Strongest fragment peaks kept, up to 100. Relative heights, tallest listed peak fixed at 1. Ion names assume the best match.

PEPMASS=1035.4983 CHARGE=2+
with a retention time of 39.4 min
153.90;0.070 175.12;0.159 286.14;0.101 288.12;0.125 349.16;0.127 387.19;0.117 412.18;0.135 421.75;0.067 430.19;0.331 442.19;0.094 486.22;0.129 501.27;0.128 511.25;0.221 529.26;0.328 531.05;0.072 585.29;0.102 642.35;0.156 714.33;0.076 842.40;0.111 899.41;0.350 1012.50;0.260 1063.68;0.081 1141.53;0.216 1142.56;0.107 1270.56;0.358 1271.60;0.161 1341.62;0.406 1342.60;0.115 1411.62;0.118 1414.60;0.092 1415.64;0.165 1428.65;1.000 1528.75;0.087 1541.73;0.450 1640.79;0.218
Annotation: 175.12 y(1) +R, 349.16 y(2) +C[Propionamide], 486.22 y(3) +H, 585.29 y(4) +V, 714.33 y(5) +E, 842.40 y(7) +GA, 899.41 y(8) +G, 1012.50 y(9) +L, 1141.53 y(10) +E, 1270.56 y(11) +E, 1341.62 y(12) +A, 1428.65 y(13) +S, 1541.73 y(14) +I, 1640.79 y(15) +V, 430.19 b(5), 529.26 b(6) +V, 642.35 b(7) +I, 1411.62 y(13)-NH3, 412.18 b(5)-H2O, 511.25 b(6)-H2O, 286.14 internal GEV, 288.12 internal TGE, 387.19 internal TGEV
Best hit: AATGEVISAEELGGAEVHC[Propionamide]R, 90%
Mass error: -1.3 ppm
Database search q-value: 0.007
Stretches of unproven order: A1-E5, G14-A15

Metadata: Species in the dataset: Legionella pneumophila subsp. pneumophila and Legionella pneumophila subsp. pneumophila str. Philadelphia 1. StrepXT affinity purification, SDS-PAGE, gel band excision, digestion, LC-MS/MS on Orbitrap Exploris 240. The sample: strain: Philadelphia 1 (ATCC 33152); extract: StrepXT affinity purification, SDS-PAGE gel band. Protease used: trypsin. The peptides were measured on Orbitrap Exploris 240.